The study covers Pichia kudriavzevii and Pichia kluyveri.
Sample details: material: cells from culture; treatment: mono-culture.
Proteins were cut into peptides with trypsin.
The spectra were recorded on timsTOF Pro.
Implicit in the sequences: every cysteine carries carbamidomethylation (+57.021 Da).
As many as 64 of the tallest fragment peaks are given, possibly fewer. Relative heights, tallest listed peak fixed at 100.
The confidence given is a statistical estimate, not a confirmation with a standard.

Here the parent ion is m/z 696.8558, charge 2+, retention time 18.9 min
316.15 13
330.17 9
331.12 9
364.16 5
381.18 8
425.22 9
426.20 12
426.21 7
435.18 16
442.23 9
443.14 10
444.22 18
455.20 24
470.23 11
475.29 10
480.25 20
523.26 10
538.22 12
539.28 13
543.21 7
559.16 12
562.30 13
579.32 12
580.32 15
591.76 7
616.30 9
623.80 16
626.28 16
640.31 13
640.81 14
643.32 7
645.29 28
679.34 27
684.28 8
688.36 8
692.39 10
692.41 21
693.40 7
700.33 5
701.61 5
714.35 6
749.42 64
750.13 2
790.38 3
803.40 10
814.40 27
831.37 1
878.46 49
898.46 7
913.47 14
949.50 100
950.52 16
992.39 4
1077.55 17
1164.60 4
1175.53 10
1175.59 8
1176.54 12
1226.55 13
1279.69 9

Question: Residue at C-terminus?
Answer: Lysine, written K.

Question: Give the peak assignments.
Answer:
- y(4), 480.25
- y(5), 579.32
- y(6), 692.41
- y(7), 749.42
- y(8), 878.46
- y(9), 949.50
- y(10), 1077.55
- y(10)^2, 539.28
- y(11), 1164.60
- y(12)^2, 640.31
- b(3), 316.15
- b(4), 444.22
- b(8), 814.40
- b(9), 913.47
- b(4)-H2O, 426.20
- b(6)-H2O, 626.28
- b(7)-NH3, 684.28
- y(12)^2 M+1, 640.81

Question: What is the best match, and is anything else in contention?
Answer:
1. LN(+0.98)SQAEGIVFDAK [strong]